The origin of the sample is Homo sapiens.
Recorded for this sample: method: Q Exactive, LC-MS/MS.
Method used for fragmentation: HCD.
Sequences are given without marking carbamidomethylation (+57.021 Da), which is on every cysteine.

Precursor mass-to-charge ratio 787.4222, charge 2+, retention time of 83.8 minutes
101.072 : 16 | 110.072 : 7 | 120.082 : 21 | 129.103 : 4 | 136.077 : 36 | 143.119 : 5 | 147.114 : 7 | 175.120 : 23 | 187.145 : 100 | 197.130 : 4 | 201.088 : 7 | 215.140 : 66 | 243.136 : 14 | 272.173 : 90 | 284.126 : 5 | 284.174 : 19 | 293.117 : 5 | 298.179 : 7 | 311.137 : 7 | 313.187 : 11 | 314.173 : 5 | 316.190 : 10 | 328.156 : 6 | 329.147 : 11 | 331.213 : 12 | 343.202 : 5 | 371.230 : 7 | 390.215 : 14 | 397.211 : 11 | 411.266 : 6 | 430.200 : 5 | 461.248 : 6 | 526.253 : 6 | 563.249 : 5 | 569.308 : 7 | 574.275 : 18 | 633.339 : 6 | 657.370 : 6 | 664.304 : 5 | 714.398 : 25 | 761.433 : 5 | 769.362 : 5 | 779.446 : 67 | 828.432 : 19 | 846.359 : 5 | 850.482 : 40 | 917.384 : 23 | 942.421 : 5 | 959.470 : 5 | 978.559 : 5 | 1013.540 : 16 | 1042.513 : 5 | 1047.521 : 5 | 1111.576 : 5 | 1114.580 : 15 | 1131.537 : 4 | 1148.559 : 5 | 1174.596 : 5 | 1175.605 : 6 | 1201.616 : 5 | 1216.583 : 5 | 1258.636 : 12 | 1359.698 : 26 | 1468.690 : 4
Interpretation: TITGSTYAPIGEVHK (0.99)
Modified residues: none | Formula: C70H112N18O23 | Intensity explained: 47% | Bonds covered: 8 of 14 | Protein: Sarcoplasmic/endoplasmic reticulum calcium ATPase 2 (ATP2A2, P16615) | Position in protein: 383-397 | Precursor neutral mass: 1572.830 Da | Order not shown by the fragments: T1-I2, G4-T6, P9-I10, G11-V13
Peak annotations:
- 110.072: imm(H)
- 129.103: y1-H2O
- 136.077: imm(Y)
- 147.114: y1
- 187.145: a2
- 197.130: b2-H2O
- 215.140: b2
- 284.174: y2
- 298.179: b3-H2O
- 316.190: b3
- 397.211: int(PIGE)
- 569.308: y5
- 633.339: int(PIGEVH)
- 761.433: y7-H2O
- 779.446: y7
- 850.482: y8
- 1013.540: y9
- 1359.698: y13